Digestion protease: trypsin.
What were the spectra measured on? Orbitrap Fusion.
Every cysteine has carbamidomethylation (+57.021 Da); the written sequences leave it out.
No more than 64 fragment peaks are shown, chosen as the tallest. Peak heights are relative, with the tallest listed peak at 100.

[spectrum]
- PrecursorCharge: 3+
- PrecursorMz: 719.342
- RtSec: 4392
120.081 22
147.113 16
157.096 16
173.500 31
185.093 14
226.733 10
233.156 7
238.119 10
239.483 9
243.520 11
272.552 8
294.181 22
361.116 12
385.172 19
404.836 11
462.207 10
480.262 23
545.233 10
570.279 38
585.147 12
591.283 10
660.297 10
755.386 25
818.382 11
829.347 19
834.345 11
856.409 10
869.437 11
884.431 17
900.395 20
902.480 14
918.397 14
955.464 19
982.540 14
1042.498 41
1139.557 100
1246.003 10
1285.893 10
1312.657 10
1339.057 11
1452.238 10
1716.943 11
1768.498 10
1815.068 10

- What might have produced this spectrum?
  GTLQCEASAVPSAEFQWFK, probability 0.99

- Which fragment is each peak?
  1139.557 -> y9; 1042.498 -> y8; 570.279 -> y9^2; 755.386 -> y5; 480.262 -> y3; 294.181 -> y2; 120.081 -> imm(F); 900.395 -> b9-H2O; 385.172 -> internal PSAE; 955.464 -> y7; 829.347 -> b8-H2O; 884.431 -> y6; 147.113 -> y1; 157.096 -> internal PS-CO; 918.397 -> b9; 185.093 -> internal PS; 361.116 -> internal CEA; 660.297 -> internal PSAEFQ

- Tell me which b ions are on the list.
  b9.

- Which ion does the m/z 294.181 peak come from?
  m/z 294.181 is labelled y2, which refers to the last 2 residues (FK), charge 1+.

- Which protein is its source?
  Neurotrimin (Ntm, Q99PJ0), residues 239 to 257.